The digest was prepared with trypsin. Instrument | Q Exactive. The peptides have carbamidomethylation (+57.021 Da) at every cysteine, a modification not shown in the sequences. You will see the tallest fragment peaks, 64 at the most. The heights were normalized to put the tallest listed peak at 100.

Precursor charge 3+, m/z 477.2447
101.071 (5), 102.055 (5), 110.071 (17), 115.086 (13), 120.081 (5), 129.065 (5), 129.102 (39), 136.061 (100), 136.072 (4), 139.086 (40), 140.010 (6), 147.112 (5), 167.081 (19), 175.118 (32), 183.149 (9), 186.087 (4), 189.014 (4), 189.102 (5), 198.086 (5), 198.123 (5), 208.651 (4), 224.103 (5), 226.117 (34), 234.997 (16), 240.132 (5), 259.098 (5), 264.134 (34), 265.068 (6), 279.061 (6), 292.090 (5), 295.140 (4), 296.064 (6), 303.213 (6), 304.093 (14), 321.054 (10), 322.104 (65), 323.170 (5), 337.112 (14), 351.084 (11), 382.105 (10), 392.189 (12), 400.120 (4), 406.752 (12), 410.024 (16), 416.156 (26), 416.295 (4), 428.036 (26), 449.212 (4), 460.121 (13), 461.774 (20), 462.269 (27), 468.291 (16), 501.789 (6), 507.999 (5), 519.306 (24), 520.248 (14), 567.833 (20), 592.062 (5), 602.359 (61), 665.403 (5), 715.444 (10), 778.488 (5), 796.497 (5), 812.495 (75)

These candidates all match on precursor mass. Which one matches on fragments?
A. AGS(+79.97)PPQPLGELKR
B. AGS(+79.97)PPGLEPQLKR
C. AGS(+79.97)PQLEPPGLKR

A. Totals of matched b and y ions: 12 for A, 8 for B and 8 for C.

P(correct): 0.99
Peaks accounted for: 812.495 -> y7 | 602.359 -> y5 | 175.118 -> y1 | 462.269 -> y8-NH3 2+ | 519.306 -> y9 2+ | 567.833 -> y10 2+ | 461.774 -> y8-H2O 2+ | 520.248 -> b6-H3PO4 | 392.189 -> b5-H3PO4 | 406.752 -> y7 2+ | 715.444 -> y6 | 303.213 -> y2 | 296.064 -> b3 | 102.055 -> imm(E) | 101.071 -> a2 | 129.065 -> b2 | 323.170 -> int PPQ | 198.086 -> b3-H3PO4 | 416.295 -> y3 | 295.140 -> b4-H3PO4 | 208.651 -> y3 2+